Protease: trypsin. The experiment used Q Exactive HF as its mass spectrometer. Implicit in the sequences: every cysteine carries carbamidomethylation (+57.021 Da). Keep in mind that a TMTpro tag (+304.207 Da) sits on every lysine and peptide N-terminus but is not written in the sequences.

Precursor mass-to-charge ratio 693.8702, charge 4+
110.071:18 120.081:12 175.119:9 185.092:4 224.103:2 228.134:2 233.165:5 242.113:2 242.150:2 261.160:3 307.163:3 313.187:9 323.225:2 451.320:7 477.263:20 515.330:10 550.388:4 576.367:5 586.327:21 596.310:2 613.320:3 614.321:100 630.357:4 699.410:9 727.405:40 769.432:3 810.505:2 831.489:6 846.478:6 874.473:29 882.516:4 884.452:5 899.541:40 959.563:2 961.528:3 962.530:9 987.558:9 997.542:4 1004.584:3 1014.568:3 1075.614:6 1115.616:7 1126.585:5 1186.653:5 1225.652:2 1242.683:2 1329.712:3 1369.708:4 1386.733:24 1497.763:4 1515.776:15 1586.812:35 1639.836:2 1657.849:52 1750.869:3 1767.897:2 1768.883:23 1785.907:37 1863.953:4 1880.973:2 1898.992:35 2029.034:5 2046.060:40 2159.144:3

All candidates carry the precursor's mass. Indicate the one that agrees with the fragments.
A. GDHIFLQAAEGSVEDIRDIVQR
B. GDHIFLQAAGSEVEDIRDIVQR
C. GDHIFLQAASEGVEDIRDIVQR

Option A. b and y ions with a match: 22 for A, 20 for B and 20 for C.

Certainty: 99%
Matched peaks:
m/z 614.32: b3
m/z 1657.85: y15
m/z 727.41: b4
m/z 2046.06: y18
m/z 899.54: y7
m/z 1785.91: y16
m/z 1898.99: y17
m/z 1586.81: y14
m/z 874.47: b5
m/z 1386.73: b10
m/z 1768.88: y16-NH3
m/z 586.33: a3
m/z 477.26: b2
m/z 110.07: imm. H
m/z 1515.78: y13
m/z 120.08: imm. F
m/z 515.33: y4
m/z 175.12: y1
m/z 987.56: b6
m/z 699.41: a4
m/z 313.19: internal LQA
m/z 1115.62: b7
m/z 846.48: a5
m/z 884.45: y16-H2O²⁺
m/z 2029.03: y18-NH3
m/z 1186.65: b8
m/z 1126.59: y9-NH3
m/z 233.17: internal IF-CO
m/z 1369.71: b10-NH3
m/z 997.54: y8-NH3
m/z 630.36: y5
m/z 882.52: y7-NH3
m/z 1497.76: y13-H2O
m/z 2159.14: y19
m/z 1014.57: y8
m/z 261.16: internal IF
m/z 1329.71: y11
m/z 769.43: y6-NH3
m/z 596.31: b3-H2O
m/z 1767.90: y16-H2O
m/z 1639.84: y15-H2O
m/z 1880.97: y17-H2O
m/z 959.56: a6
m/z 242.15: internal LQ
m/z 1242.68: y10
m/z 228.13: internal VQ
m/z 1225.65: y10-NH3